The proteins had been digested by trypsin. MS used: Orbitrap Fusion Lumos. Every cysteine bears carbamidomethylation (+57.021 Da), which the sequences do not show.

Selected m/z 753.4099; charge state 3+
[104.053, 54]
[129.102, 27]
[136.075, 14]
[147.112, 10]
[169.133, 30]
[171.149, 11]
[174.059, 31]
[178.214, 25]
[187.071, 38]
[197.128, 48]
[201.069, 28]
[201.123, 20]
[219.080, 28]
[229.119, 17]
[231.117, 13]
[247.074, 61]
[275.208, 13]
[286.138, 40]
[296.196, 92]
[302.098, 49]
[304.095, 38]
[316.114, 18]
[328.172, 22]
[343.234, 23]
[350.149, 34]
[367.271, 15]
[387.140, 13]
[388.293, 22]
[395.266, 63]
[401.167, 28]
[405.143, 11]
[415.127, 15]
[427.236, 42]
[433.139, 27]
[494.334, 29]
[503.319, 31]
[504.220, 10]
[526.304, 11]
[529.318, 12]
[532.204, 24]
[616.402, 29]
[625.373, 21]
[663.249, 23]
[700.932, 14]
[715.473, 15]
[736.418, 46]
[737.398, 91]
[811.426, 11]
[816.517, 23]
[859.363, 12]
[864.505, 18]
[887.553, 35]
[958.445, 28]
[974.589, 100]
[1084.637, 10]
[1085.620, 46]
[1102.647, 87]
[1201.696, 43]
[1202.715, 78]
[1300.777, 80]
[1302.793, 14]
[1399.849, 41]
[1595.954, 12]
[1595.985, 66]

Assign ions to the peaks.
| m/z | ion |
|---|---|
| 147.112 | y1 |
| 275.208 | y2 |
| 388.293 | y3 |
| 503.319 | y4 |
| 616.402 | y5 |
| 715.473 | y6 |
| 816.517 | y7 |
| 887.553 | y8 |
| 974.589 | y9 |
| 1102.647 | y10 |
| 1201.696 | y11 |
| 1300.777 | y12 |
| 1399.849 | y13 |
| 1595.985 | y15 |
| 247.074 | b2 |
| 304.095 | b3 |
| 433.139 | b4 |
| 532.204 | b5 |
| 663.249 | b6 |
| 859.363 | b8 |
| 958.445 | b9 |
| 129.102 | y1-H2O |
| 1084.637 | y10-H2O |
| 1085.620 | y10-NH3 |
| 415.127 | b4-H2O |
| 219.080 | a2 |
| 405.143 | a4 |
| 169.133 | int. PV-CO |
| 187.071 | int. GE |
| 197.128 | int. PV |
| 201.123 | int. TV |
| 229.119 | int. EV |
| 231.117 | int. VM |
| 286.138 | int. GEV |
| 296.196 | int. PVV |
| 302.098 | int. DGE |
| 328.172 | int. VMP |
| 395.266 | int. PVVV |
| 401.167 | int. DGEV |
| 427.236 | int. VMPV |
| 494.334 | int. PVVVV |
| 104.053 | immonium M |

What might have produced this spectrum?
1) MDGEVMPVVVVQSATVLDLKK [99%]